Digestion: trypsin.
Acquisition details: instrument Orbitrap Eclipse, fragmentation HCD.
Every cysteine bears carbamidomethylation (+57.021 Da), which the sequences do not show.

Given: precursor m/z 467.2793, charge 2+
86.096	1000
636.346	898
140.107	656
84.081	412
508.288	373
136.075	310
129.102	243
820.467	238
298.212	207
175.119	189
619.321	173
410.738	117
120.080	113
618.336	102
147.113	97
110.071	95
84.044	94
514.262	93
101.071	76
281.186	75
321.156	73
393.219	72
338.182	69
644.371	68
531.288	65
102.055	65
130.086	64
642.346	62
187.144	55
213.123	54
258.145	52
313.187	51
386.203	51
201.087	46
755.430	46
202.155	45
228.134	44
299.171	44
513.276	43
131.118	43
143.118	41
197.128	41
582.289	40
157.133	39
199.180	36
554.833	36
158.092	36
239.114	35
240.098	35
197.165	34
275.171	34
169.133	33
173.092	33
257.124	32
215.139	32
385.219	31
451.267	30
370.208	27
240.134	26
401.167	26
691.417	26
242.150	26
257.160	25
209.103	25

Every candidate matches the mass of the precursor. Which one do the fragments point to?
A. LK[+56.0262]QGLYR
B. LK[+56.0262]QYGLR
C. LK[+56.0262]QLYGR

Answer: A
Tally of matched b and y ions: 9 for A, 6 for B and 6 for C.

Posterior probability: 90%
Ion assignments: 175.12 y(1), 338.18 y(2), 451.27 y(3), 508.29 y(4), 636.35 y(5), 820.47 y(6), 410.74 y(6)++, 298.21 b(2), 242.15 b(4)++, 158.09 y(1)-NH3, 321.16 y(2)-NH3, 619.32 y(5)-NH3, 281.19 b(2)-NH3, 299.17 internal QGL, 313.19 internal K[+56.0262]Q, 370.21 internal K[+56.0262]QG, 84.04 immonium Q-NH3, 86.10 immonium L/I, 101.07 immonium Q, 136.08 immonium Y